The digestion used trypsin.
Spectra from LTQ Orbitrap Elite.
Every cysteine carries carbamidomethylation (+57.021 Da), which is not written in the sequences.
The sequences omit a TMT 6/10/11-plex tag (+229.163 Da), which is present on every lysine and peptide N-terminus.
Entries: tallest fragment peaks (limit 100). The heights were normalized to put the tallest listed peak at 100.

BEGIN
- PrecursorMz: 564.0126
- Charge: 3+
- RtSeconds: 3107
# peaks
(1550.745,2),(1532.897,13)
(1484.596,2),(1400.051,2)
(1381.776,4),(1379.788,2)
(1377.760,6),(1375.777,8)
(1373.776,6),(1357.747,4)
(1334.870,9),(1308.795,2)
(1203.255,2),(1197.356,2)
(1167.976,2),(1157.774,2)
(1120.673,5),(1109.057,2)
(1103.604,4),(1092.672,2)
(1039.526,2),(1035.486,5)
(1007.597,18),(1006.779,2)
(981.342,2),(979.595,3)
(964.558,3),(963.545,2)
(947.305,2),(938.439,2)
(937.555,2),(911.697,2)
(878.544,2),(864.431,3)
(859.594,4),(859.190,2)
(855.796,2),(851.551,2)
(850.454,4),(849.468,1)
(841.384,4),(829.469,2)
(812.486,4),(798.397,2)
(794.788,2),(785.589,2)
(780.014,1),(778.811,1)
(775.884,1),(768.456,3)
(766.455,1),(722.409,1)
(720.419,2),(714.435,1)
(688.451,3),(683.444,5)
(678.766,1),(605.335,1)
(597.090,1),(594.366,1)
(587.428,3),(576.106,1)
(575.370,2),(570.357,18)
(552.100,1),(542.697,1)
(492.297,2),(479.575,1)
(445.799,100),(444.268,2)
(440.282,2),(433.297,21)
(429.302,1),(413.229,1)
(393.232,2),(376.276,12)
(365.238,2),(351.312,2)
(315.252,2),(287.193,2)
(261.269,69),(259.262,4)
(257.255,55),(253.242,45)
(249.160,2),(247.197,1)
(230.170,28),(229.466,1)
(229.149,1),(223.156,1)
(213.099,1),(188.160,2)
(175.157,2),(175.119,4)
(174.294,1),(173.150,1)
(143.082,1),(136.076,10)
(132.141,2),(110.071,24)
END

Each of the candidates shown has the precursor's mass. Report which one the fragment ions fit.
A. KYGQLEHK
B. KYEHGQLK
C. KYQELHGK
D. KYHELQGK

Choice C, KYQELHGK. Ion types: b and y; matched: 3 for A, 3 for B, 10 for C and 4 for D.

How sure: confident, 99%
Annotation: 110.071 [imm(H)] | 136.076 [imm(Y)] | 230.170 [intact tag] | 376.276 [y1] | 433.297 [y2] | 570.357 [y3] | 587.428 [b1] | 683.444 [y4] | 812.486 [y5] | 878.544 [b3] | 979.595 [a4] | 1007.597 [b4] | 1103.604 [y7] | 1120.673 [b5]